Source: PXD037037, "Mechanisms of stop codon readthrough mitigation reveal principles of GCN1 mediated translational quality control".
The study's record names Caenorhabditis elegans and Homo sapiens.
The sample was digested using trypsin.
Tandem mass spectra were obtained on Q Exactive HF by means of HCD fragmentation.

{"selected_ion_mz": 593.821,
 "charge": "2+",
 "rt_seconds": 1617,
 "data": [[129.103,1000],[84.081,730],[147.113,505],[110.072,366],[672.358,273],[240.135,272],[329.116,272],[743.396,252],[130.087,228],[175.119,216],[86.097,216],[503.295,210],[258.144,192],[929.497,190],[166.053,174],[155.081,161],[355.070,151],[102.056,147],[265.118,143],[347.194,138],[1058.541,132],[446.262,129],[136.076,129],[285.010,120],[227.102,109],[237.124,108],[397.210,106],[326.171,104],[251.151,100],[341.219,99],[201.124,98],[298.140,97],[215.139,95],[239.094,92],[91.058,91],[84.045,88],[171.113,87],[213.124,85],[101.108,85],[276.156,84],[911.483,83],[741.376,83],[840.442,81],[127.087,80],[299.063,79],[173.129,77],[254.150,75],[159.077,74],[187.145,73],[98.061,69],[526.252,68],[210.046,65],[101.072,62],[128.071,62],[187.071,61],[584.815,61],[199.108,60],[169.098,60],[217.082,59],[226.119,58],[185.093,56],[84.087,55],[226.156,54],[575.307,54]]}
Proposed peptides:
- KIN[+0.9840]SAPPTETK (confidence 80%)
Marked peaks: E-H2O immonium (84.045), K-NH3 immonium (84.081), L/I immonium (86.097), a1 (101.108), E immonium (102.056), y1-H2O (129.103), y1-NH3 (130.087), y1 (147.113), b5++ (258.144), b8-NH3++ (397.210), int PPTET (526.252), y5 (575.307), prec-H2O++ (584.815), y6 (672.358), y7 (743.396), y10 (1058.541)